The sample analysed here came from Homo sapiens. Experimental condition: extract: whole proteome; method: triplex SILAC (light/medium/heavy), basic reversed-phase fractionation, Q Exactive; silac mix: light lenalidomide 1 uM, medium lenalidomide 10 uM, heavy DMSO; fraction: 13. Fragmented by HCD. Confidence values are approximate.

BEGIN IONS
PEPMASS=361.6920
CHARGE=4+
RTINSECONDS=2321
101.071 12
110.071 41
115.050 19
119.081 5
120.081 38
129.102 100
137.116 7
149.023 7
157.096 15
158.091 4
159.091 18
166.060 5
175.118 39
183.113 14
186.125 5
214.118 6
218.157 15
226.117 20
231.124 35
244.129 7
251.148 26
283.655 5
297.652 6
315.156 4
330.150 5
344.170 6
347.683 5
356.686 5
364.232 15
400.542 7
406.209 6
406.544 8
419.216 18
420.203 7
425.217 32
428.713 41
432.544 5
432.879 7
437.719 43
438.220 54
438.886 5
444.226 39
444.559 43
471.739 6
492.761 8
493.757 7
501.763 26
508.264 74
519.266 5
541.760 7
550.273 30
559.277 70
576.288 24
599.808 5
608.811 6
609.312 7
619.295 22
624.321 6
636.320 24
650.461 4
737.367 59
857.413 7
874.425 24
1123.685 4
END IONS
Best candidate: LGGVDKHTQFWR (confidence 0.99)
Modifications: none; Chemical formula: C66H98N20O17; Share of listed intensity explained: 71%; Protein: ADP/ATP translocase 3 (SLC25A6, P12236); Position in protein: 100-111; Observed mass: 1442.739 Da; Stretches of unproven order: F10-W11
Ions assigned: 129.10 -> int GV-CO; 508.26 -> y3; 559.28 -> y8++; 737.37 -> y5; 437.72 -> y6++; 444.56 -> y11+++ 13C; 428.71 -> y6-H2O++; 110.07 -> imm. H; 444.23 -> y11+++; 175.12 -> y1; 120.08 -> imm. F; 425.22 -> y10+++; 550.27 -> y8-H2O++; 501.76 -> y7++; 874.43 -> y6; 636.32 -> y4; 619.30 -> y4-NH3; 115.05 -> int GG; 159.09 -> imm. W; 157.10 -> int GV; 101.07 -> imm. Q; 492.76 -> y7-H2O++; 406.54 -> y9+++ 13C; 244.13 -> int DK; 609.31 -> y9++ 13C; 406.21 -> y9+++; 214.12 -> int GGV; 344.17 -> y2-NH3; 608.81 -> y9++; 599.81 -> y9-H2O++; 158.09 -> y1-NH3